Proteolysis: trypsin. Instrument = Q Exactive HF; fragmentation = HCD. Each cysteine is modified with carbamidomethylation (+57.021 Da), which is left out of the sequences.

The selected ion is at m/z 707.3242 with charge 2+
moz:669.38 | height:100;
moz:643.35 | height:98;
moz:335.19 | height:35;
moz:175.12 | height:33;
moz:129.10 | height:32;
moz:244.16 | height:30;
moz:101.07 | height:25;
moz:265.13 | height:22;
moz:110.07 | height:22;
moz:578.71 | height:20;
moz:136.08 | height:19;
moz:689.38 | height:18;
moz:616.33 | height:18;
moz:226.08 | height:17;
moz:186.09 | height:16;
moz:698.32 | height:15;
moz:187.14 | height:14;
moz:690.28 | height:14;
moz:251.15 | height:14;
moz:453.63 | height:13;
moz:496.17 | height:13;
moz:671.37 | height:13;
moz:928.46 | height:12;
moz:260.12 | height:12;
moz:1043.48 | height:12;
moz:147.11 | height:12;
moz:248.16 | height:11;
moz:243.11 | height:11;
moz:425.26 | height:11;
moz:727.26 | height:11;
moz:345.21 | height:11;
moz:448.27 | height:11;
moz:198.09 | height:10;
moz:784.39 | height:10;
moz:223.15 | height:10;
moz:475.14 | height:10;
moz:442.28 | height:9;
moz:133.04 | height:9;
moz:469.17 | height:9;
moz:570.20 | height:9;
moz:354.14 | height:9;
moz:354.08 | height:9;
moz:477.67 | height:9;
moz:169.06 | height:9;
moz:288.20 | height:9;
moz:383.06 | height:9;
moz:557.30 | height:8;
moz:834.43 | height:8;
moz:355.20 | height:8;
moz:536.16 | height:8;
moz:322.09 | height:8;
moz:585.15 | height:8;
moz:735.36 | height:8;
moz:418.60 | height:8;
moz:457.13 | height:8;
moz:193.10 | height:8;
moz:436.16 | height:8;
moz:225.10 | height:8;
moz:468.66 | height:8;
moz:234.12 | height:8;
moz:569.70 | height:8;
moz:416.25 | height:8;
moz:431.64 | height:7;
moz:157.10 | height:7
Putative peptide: QNQDSGDPFHIR 0.90
Elemental formula: C59H88N20O21
Share of listed intensity explained: 31%
Cleavages seen: 7 of 11
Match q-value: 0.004
Precursor neutral mass: 1412.634 Da
Order not shown by the fragments: Q1-N2, S5-D7, P8-F9
Ion assignments: 175.12 = y1 | 288.20 = y2 | 425.26 = y3 | 669.38 = y5 | 928.46 = y8 | 1043.48 = y9 | 243.11 = b2 | 225.10 = b2-H2O | 226.08 = b2-NH3 | 354.14 = b3-NH3 | 469.17 = b4-NH3 | 727.26 = b7-H2O | 101.07 = a1 | 698.32 = prec-H2O++ | 110.07 = immonium H